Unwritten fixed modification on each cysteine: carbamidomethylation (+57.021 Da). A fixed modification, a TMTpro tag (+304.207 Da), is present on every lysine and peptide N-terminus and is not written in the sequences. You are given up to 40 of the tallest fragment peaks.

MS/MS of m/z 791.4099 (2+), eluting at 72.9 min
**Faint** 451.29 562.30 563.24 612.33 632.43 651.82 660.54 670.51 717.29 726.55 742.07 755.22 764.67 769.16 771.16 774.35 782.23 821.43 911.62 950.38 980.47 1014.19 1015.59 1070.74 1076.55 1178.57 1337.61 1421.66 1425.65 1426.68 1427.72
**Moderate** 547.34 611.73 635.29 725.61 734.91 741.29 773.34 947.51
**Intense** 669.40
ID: VLDEADEMLSR 80%
Precursor neutral mass: 1580.805 Da
Interpreted peaks:
635.29 y5
947.51 b6
632.43 b3
950.38 y8
1178.57 y10
1076.55 b7
821.43 y7

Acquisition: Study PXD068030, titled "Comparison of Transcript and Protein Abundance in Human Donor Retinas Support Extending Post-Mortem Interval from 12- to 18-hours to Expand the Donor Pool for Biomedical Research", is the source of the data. The sample analysed here came from Homo sapiens. The sample: material: retina (macular punch inferior to fovea); mixed in multiplex: post-mortem interval 12 h and 18 h, 7 donors; fraction: high pH fraction 20% acetonitrile. Protease used: trypsin. Fragmentation was carried out by CID, with Orbitrap Eclipse as the instrument. Fragment tolerance: 0.5 m/z.